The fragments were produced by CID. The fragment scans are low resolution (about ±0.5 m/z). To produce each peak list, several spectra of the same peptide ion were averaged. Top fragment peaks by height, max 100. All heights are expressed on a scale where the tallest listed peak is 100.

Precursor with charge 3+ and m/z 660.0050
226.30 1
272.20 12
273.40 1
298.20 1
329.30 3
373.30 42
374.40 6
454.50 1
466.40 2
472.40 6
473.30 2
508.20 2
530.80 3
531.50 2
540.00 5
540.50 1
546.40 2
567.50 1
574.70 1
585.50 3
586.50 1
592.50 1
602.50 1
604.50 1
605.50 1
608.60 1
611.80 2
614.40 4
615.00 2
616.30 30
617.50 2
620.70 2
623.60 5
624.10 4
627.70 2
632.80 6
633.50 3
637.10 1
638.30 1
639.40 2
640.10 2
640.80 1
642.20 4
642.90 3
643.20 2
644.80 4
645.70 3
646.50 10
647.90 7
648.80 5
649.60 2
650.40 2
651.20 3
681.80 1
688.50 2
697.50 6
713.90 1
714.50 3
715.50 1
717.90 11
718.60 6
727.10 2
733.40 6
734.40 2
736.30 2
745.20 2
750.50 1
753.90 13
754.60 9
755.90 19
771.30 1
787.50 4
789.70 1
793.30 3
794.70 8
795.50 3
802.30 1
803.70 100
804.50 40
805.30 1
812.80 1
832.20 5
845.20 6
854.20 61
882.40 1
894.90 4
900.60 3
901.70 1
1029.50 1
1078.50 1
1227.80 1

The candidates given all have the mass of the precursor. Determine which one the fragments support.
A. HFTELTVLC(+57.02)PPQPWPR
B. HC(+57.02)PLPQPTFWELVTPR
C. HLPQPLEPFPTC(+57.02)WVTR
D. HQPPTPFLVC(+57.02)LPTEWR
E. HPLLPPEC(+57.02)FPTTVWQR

Option B, HC(+57.02)PLPQPTFWELVTPR. In terms of matched b and y ions, the counts are 3 for A, 21 for B, 2 for C, 6 for D and 4 for E.

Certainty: 99%
Ion assignments: b13(2+) = 803.70, b14(2+) = 854.20, y3 = 373.30, b12(2+) = 753.90, y2 = 272.20, y4 = 472.40, b6 = 733.40, b10(2+) = 632.80, y3 isotope = 374.40, y10(2+) = 623.60, b9(2+) = 540.00, y5 = 585.50, y7 = 900.60, y6 = 714.50, b4 = 508.20, b8(2+) = 466.40, b6 isotope = 734.40, y4 isotope = 473.30, y7 isotope = 901.70, y5 isotope = 586.50, y6 isotope = 715.50